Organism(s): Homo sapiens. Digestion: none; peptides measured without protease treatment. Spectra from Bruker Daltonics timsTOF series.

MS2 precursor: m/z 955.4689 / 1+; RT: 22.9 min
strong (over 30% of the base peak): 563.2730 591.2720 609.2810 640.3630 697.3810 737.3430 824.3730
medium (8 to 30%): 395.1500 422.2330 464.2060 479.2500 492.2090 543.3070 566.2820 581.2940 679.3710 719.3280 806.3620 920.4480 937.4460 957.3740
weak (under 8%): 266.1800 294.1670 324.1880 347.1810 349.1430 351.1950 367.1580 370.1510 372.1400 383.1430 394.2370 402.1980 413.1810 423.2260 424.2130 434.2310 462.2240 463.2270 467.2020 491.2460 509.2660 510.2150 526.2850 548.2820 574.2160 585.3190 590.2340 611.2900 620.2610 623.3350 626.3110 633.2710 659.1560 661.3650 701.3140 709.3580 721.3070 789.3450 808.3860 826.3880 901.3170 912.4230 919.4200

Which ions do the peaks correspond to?
y5 543.31
y6 +P 640.36
y7 +G 697.38
b5 510.22
b6 +V 609.28
b7 +Q 737.34
b8 +S 824.37
y5-NH3 526.29
y6-NH3 623.34
y7-H2O 679.37
b4-H2O 395.15
b5-H2O 492.21
b6-H2O 591.27
b7-H2O 719.33
b8-H2O 806.36
a6 581.29
precursor-H2O 937.45
int GPPV 351.20
int PPVQ 422.23
int PPVQS 509.27

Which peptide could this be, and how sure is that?
EEGPPVQSL [99%]

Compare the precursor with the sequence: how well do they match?
Against the calculated m/z of 955.4731, the error is -4.4 ppm.

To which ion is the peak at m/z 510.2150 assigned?
Assignment for m/z 510.2150: b5, i.e. the first 5 residues (EEGPP), charge 1+.